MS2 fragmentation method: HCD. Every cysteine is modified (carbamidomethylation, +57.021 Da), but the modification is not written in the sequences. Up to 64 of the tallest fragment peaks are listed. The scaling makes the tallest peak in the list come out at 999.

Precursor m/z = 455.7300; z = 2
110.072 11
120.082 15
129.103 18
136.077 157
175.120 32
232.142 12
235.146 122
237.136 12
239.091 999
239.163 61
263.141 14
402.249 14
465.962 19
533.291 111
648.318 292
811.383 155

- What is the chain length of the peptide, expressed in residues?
  The peptide is 7 residues long.

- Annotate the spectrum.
  - Y immonium, 136.08
- y1, 175.12
- a2, 235.15
- b2, 263.14
- y3, 402.25
- y4, 533.29
- y5, 648.32
- y6, 811.38

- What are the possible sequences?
  1. VYDMNLR [0.99]